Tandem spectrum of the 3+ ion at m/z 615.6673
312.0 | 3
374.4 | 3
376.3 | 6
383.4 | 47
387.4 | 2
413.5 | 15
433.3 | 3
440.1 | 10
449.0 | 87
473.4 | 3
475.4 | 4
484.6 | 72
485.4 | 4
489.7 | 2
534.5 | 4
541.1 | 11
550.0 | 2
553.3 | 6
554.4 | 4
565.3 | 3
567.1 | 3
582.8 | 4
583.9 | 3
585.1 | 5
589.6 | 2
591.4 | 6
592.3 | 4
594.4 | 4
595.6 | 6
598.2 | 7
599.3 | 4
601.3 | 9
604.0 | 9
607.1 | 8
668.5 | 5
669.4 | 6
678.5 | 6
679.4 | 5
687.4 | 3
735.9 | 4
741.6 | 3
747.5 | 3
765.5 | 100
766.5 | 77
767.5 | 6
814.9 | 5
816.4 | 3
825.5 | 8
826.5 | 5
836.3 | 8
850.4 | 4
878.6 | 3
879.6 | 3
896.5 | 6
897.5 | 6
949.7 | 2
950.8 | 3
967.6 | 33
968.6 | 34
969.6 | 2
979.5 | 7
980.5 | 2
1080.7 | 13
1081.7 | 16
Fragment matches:
m/z 553.3: y4
m/z 668.5: y5 +N[Deamidated]
m/z 765.5: y6 +P
m/z 383.4: y6++
m/z 440.1: y7++ +L
m/z 678.5: b4
m/z 825.5: b5 +F
m/z 413.5: b5++
m/z 896.5: b6 +A
m/z 449.0: b6++
m/z 967.6: b7 +A
m/z 484.6: b7++
m/z 1080.7: b8 +L
m/z 541.1: b8++
m/z 604.0: y11-H2O++
m/z 826.5: b5 isotope
Likeliest peptide: [TMT6plex]-EYVGFAALPN[Deamidated]QLHR
Probability correct: 75%
Other contenders: [TMT6plex]-EYVGFAALPNQ[Deamidated]LHR 20%
The doubt is over which residue is modified.
Protein match: Septin-1 (SEPTIN1, Q8WYJ6); Taxon: Homo sapiens; Measured neutral mass: 1843.980 Da

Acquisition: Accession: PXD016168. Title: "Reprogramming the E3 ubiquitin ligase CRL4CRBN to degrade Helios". The origin of the sample is Homo sapiens. Recorded for this sample: run type: fraction series; strain: Jurkat; material: cells; health: T-cell acute lymphoblastic leukemia cell line; time: 4 hours; tmt channels: vehicle (DMSO) x3, ALV1 1 µM, ALV2 1 µM; fraction: 12. The sample was digested using trypsin. Spectra were acquired by CID fragmentation; the instrument was Orbitrap Fusion Lumos. Expect fragment mass errors of up to 0.5 m/z.